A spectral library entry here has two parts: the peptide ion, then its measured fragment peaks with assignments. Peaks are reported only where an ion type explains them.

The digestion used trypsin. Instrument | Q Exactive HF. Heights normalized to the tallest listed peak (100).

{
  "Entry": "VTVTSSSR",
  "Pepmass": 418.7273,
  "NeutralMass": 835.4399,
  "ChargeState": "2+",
  "peaks": [[158.092, 7, "y_1-NH3+"], [173.128, 64, "a_2+"], [175.119, 49, "y_1+"], [183.113, 31, "b_2-H2O+"], [201.123, 47, "b_2+"], [436.215, 35, "y_4+"], [537.262, 100, "y_5+"], [636.330, 95, "y_6+"], [737.382, 44, "y_7+"]]
}
Assignment confidence: 98%

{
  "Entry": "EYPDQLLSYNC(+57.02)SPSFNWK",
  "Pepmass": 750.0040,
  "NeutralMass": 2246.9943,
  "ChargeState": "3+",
  "peaks": [[120.081, 23, "imm(F)"], [129.102, 19, "y_1-H2O+"], [133.043, 10, "imm(C(cam))"], [136.076, 81, "imm(Y)"], [147.113, 10, "y_1+"], [185.092, 8, "int. SP"], [201.123, 6, "int. LS"], [213.087, 13, "int. PD"], [223.108, 17, "int. SY-CO"], [251.103, 7, "int. SY"], [265.118, 50, "a_2+"], [275.080, 8, "int. NC(+57.02)"], [275.103, 10, "b_2-H2O+"], [278.114, 8, "int. YN"], [293.113, 9, "b_2+"], [333.193, 16, "y_2+"], [341.146, 71, "int. PDQ"], [389.698, 23, "y_6++"], [446.203, 12, "int. PSFN"], [447.235, 16, "y_3+"], [454.229, 38, "int. PDQL"], [504.209, 8, "int. YPDQ"], [567.312, 20, "int. PDQLL"], [594.303, 11, "y_4+"], [615.240, 16, "b_5-H2O+"], [632.280, 7, "int. PSFNW"], [654.347, 9, "int. PDQLLS"], [681.338, 18, "y_5+"], [728.324, 13, "b_6-H2O+"], [746.336, 11, "b_6+"], [778.387, 100, "y_6+"], [865.420, 38, "y_7+"], [946.453, 8, "b_8+"], [1025.452, 22, "y_8+"], [1139.491, 18, "y_9+"], [1302.557, 7, "y_10+"], [1389.586, 9, "y_11+"]]
}
Assignment confidence: 99%

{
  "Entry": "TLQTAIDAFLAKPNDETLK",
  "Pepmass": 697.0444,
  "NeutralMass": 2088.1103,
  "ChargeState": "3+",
  "peaks": [[101.071, 17, "imm(Q)"], [120.081, 15, "imm(F)"], [129.102, 14, "y_1-H2O+"], [130.086, 4, "y_1-NH3+"], [147.112, 9, "y_1+"], [157.133, 4, "int. AI-CO"], [173.092, 3, "int. TA"], [185.128, 3, "int. AI"], [187.144, 100, "a_2+"], [200.139, 4, "int. AK"], [201.123, 4, "int. ID-CO"], [202.118, 2, "int. QT-CO"], [212.102, 5, "int. PN"], [215.138, 23, "b_2+"], [229.118, 3, "int. ID"], [230.113, 8, "int. QT"], [242.149, 5, "int. LQ"], [260.196, 4, "y_2+"], [283.140, 3, "int. QTA-H2O"], [300.154, 7, "int. AID"], [301.149, 4, "int. QTA"], [334.139, 5, "int. DAF"], [343.196, 6, "b_3+"], [361.243, 8, "y_3+"], [371.191, 3, "int. AIDA"], [447.222, 4, "int. IDAF"], [564.815, 3, "y_10++"], [565.314, 3, "y_10++ isotope"], [638.348, 5, "y_11++"], [673.868, 9, "y_12++"], [731.381, 15, "y_13++"], [787.922, 11, "y_14++"], [798.398, 4, "y_7-H2O+"], [816.406, 38, "y_7+"], [823.441, 11, "y_15++"], [873.965, 15, "y_16++"], [928.990, 4, "y_17-H2O++"], [929.482, 13, "y_17-NH3++"], [937.993, 10, "y_17++"], [944.503, 15, "y_8+"], [1015.539, 19, "y_9+"], [1128.624, 12, "y_10+"], [1275.692, 6, "y_11+"], [1346.731, 3, "y_12+"], [1461.754, 6, "y_13+"]]
}
Assignment confidence: 99%